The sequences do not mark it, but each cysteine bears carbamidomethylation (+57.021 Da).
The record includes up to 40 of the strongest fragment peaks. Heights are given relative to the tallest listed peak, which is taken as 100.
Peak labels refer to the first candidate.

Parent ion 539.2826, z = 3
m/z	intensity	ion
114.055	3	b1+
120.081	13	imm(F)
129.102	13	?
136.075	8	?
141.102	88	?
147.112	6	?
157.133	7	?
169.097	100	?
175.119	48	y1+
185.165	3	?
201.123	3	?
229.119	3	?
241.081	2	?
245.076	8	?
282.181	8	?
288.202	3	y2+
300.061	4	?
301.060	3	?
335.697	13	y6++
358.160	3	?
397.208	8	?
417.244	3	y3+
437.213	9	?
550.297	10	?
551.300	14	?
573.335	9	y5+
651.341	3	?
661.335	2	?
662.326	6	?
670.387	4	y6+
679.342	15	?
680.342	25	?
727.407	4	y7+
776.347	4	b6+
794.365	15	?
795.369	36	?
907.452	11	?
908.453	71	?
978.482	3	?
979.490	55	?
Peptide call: [Acetyl]-AEEFKEIGPGVEIR
How sure: 99%
Modified residues: acetylation on the N-terminus
Elemental formula: C72H114N18O24
Backbone bonds with an ion: 8 of 13
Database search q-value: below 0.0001
Measured neutral mass: 1614.826 Da
Residues the ladder does not order: E2-E6, G10-V11

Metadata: The biological source of the sample is Trichoplax sp. H2. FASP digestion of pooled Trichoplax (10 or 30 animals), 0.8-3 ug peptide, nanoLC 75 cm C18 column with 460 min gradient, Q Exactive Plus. Experimental condition: material: whole animals. Digest: trypsin. Method used for fragmentation: HCD.